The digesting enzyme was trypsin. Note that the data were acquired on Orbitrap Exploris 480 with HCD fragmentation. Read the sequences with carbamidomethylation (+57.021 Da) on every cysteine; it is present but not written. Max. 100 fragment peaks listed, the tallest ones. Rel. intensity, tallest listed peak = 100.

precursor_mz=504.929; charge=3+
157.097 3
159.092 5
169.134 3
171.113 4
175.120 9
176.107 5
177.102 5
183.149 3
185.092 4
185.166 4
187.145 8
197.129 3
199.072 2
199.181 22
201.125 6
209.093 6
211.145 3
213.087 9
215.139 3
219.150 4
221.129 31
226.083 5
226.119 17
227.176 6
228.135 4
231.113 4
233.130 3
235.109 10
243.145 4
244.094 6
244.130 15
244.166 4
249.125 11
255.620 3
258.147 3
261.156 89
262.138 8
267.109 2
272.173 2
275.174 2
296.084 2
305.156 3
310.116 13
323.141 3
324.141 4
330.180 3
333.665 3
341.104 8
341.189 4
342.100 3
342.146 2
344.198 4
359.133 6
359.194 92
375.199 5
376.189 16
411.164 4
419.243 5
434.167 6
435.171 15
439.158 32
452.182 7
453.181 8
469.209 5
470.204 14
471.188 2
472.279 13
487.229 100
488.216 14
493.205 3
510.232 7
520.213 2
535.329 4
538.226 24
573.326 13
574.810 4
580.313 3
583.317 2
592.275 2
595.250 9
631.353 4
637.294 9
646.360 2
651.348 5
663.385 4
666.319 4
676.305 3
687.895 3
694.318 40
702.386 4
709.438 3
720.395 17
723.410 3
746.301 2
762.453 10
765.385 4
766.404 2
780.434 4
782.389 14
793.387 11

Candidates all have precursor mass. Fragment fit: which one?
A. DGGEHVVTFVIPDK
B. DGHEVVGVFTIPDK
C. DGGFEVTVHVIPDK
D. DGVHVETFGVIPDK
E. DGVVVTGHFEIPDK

Answer B: DGHEVVGVFTIPDK. Matched b and y ion counts: 5 for A, 11 for B, 3 for C, 4 for D and 4 for E.

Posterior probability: 0.99
Fragment matches:
| m/z | ion |
|---|---|
| 359.194 | y3 |
| 694.318 | b7 |
| 439.158 | b4 |
| 538.226 | b5 |
| 720.395 | y6 |
| 244.130 | y2-H2O |
| 573.326 | y5 |
| 472.279 | y4 |
| 310.116 | b3 |
| 793.387 | b8 |
| 637.294 | b6 |
| 262.138 | y2 |
| 510.232 | a5 |
| 666.319 | a7 |
| 702.386 | y6-H2O |
| 411.164 | a4 |
| 676.305 | b7-H2O |
| 520.213 | b5-H2O |